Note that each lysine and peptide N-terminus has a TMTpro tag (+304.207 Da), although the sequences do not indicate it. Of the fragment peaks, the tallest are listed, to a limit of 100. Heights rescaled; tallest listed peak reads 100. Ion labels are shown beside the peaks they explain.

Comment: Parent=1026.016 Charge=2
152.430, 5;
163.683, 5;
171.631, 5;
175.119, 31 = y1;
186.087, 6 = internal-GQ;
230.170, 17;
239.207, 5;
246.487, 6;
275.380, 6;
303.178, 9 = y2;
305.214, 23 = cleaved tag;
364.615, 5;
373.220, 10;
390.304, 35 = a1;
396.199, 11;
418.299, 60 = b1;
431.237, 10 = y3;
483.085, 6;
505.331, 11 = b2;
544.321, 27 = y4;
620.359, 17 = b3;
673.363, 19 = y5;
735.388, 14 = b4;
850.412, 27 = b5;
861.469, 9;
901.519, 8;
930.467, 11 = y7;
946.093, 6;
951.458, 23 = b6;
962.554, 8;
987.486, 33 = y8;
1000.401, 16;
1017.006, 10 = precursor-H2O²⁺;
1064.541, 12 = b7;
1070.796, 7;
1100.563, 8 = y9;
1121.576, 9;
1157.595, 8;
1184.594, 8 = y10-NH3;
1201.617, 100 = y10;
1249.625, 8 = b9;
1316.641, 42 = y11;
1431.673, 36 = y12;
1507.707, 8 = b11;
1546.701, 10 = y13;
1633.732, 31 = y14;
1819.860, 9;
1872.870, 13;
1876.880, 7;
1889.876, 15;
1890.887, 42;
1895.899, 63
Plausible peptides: {"LSDDN[Deamidated]TIGQEEIQQR": "99%"}
Calculated monoisotopic mass: 2050.0139 Da; Bonds covered: 14 of 14; From protein: Spectrin alpha chain, non-erythrocytic 1 (Sptan1, P16546); Position in protein: 1830-1844; Observed mass: 2050.017 Da

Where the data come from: Sample organism: Mus musculus. Tissue pulverised in liquid nitrogen; whole-tissue lysate in Laemmli buffer or low-soluble fraction after SDS/water washes; S-Trap trypsin digestion, TMT16plex labelling, high-pH RP fractionation; nano-LC C18 on Orbitrap Fusion Lumos, positive DDA. Conditions of this sample: strain: C57BL/6J; genotype: wild type; mixed in run: ages 6, 15, 24 and 30 months. The protein sample was treated with trypsin for digestion. Which instrument? Orbitrap Fusion Lumos.